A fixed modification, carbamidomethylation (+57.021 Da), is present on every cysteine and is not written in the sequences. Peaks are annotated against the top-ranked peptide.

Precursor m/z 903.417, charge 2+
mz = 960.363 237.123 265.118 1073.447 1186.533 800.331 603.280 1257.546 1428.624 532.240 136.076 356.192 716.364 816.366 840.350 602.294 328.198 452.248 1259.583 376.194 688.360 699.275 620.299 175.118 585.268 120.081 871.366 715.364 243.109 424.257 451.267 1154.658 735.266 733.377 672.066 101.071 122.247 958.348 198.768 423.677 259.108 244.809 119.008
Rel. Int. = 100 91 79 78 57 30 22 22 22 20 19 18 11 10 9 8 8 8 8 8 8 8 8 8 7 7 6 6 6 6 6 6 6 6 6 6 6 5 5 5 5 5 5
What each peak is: 136.076 imm. Y, 175.118 y1, 237.123 a2, 243.109 internal GNA, 265.118 b2, 356.192 internal LGNA, 376.194 y4, 532.240 b5-NH3, 602.294 b6-H2O, 603.280 b6-NH3, 620.299 b6, 699.275 y6, 715.364 b7-H2O, 716.364 b7-NH3, 733.377 b7, 800.331 y7, 960.363 y8, 1073.447 y9, 1186.533 y10, 1428.624 y13
Candidate: TYLGNALICTCYGGSR (99%)
Mods: only the fixed ones
Molecular formula: C76H120N22O25S2
Calculated mass: 1804.8236 Da
Cleavages seen: 9 of 15
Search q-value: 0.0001
Protein: Fibronectin (FN1, G7N8U7)
Organism: Macaca mulatta

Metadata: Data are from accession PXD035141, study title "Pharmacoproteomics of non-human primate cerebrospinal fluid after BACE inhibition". Species of origin: Macaca mulatta. Recorded for this sample: material: cerebrospinal fluid. Digestion of the proteins employed trypsin. Which instrument and fragmentation? Q Exactive and HCD.